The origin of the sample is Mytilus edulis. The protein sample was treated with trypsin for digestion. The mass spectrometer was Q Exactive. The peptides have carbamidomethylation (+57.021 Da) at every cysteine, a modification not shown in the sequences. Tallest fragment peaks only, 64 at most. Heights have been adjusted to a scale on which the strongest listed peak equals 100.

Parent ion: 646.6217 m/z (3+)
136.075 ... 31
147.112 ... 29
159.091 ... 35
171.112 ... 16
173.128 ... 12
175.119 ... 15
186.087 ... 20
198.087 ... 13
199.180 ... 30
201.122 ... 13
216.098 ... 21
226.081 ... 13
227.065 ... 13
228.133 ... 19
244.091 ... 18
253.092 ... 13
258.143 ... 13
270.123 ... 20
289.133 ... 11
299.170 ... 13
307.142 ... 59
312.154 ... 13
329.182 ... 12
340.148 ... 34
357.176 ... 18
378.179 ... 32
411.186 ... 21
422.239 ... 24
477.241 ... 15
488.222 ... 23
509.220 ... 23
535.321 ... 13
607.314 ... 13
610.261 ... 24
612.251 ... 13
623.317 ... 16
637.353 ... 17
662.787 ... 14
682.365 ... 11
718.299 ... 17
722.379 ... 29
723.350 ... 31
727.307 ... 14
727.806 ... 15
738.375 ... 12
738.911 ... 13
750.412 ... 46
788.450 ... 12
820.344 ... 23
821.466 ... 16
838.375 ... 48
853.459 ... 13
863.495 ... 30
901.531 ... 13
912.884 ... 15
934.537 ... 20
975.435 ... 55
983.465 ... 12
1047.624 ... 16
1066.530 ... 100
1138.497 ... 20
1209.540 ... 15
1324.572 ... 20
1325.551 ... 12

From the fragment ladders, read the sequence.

Given a precursor m/z of 646.6217 and a charge of 3+, the neutral mass equals 1936.843 Da.

y series, read from the C-terminus, starting from water plus a proton (19.018):
y1 147.112: +128.094 = K
y2 307.142: +160.030 = C(+57.02)
y3 378.179: +71.037 = A
y4 509.220: +131.041 = M
y5 610.261: +101.041 = T
y6 723.350: +113.089 = L/I
y7 838.375: +115.025 = D
y8 975.435: +137.060 = H
y9 1138.497: +163.062 = Y
y10 1209.540: +71.043 = A
y11 1324.572: +115.032 = D
What remains between the final y ion and the whole peptide (MH+)? 613.28 = an unresolved gap

From a start of one proton (1.007), the b ions read from the N-terminal end:
b2 171.112: +170.105 = a gap, perhaps A + V, or G + L/I
b3 299.170: +128.058 = Q

Across the two ladders, b 299.170 to the complement of y 1324.572: 315.12 = a gap, perhaps E + W

Sequence with mass gaps: <170.105>Q<315.12>DAYHDLTMACK. Mass does not tell L from I, so L stands for either.

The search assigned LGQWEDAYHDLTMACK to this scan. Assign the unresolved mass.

The gap of 170.105 is LG, calculated 170.106.
The gap of 315.12 is WE, calculated 315.122.
The whole peptide comes to 1936.845 Da, against 1936.843 measured.

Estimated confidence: 99%
Identified fragments: 307.14 [y2] | 975.44 [y8] | 838.38 [y7] | 159.09 [imm W] | 378.18 [y3] | 136.08 [imm Y] | 723.35 [y6] | 147.11 [y1] | 610.26 [y5] | 488.22 [y8^2+] | 820.34 [y13^2+] | 509.22 [y4] | 1324.57 [y11] | 186.09 [GQ internal] | 1138.50 [y9] | 718.30 [y12-H2O^2+] | 171.11 [b2] | 727.81 [y12^2+ isotope] | 1209.54 [y10] | 912.88 [y15^2+] | 662.79 [y11^2+] | 727.31 [y12^2+] | 253.09 [HD internal] | 299.17 [b3] | 289.13 [y2-H2O]
Probable second peptide in the scan: QDLALSQIFQK, 2+, precursor 645.86. Ions: 244.09 [b2] | 357.18 [b3] | 422.24 [y3] | 535.32 [y4] | 750.41 [y6] | 863.50 [y7] | 934.54 [y8]